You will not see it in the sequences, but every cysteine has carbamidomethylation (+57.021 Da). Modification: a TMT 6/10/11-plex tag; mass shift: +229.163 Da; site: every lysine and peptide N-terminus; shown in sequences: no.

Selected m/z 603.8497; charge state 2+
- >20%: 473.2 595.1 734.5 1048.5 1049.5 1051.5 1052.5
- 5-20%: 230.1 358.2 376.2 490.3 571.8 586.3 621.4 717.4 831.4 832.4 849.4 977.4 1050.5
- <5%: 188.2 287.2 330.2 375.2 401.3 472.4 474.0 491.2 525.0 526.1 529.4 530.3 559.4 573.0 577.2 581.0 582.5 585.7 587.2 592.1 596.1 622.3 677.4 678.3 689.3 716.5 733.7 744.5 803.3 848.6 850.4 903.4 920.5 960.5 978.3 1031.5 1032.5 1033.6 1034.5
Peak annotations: {"376.2": "y1 +K", "490.3": "y2 +N", "621.4": "y3 +M", "734.5": "y4 +L", "849.4": "y5 +D", "920.5": "y6 +A", "287.2": "b1 +G", "473.2": "b3 +AD", "586.3": "b4 +L", "717.4": "b5 +M", "831.4": "b6 +N", "472.4": "y2-18", "330.2": "a2", "689.3": "a5", "595.1": "precursor-18^2", "491.2": "y2 13C", "587.2": "b4 13C", "622.3": "y3 13C", "850.4": "y5 13C"}
Peptide call: GADLMNK (99%)
Formula: C46[13C]8H93N11[15N]2O15S
Theoretical neutral mass: 1205.6844 Da
Precursor mass error: +0.4 ppm
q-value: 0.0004
Precursor neutral mass: 1205.685 Da
Stretches of unproven order: none

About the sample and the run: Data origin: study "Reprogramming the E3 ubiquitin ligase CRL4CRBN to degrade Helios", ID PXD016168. The sample comes from Homo sapiens. Experimental condition: run type: fraction series; strain: Jurkat; material: cells; health: T-cell acute lymphoblastic leukemia cell line; time: 4 hours; tmt channels: vehicle (DMSO) x3, ALV1 1 µM, ALV2 1 µM; fraction: 1. The protease here was trypsin. For these measurements the instrument was Orbitrap Fusion Lumos and fragmentation was done by CID. Low-resolution MS/MS; allow 0.5 m/z on fragment masses.